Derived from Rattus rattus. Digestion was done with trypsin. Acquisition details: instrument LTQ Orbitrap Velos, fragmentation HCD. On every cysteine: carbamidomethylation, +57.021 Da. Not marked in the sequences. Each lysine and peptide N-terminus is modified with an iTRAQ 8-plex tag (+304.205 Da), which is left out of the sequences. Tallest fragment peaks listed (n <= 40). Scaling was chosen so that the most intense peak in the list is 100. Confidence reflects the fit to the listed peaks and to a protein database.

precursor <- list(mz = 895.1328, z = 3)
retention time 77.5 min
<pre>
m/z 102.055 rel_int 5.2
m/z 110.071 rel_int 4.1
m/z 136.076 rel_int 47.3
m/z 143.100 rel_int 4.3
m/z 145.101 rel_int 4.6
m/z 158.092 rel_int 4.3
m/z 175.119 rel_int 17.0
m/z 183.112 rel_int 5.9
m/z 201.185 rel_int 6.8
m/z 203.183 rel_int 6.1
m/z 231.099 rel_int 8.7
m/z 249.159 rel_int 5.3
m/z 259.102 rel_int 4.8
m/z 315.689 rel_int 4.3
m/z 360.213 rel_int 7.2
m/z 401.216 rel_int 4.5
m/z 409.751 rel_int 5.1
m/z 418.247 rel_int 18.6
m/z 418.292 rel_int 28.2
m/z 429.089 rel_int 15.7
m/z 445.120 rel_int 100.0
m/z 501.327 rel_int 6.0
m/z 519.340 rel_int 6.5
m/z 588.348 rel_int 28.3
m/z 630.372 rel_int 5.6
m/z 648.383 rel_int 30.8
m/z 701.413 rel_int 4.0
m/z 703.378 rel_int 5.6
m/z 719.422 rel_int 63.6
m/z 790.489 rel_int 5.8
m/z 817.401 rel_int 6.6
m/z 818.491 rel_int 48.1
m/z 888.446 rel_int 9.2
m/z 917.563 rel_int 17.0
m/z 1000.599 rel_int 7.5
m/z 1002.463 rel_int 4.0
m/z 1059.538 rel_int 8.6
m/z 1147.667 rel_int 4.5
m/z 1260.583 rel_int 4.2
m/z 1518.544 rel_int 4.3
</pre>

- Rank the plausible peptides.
  LTEAVVTEYLNSGNANDAVSGVR, confident

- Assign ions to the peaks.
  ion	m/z
immonium E	102.055
immonium Y	136.076
y1-NH3	158.092
y1	175.119
int TE	231.099
int NSG	259.102
y4-NH3	401.216
y4	418.247
b1	418.292
b2-H2O	501.327
b2	519.340
y6	588.348
b3-H2O	630.372
b3	648.383
b4-H2O	701.413
y7	703.378
b4	719.422
a5	790.489
y8	817.401
b5	818.491
y9	888.446
b6	917.563
b7-H2O	1000.599
y10	1002.463
y11	1059.538
b8	1147.667
y13	1260.583

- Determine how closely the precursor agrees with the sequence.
  The calculated m/z is 895.1329, so the error is -0.1 ppm.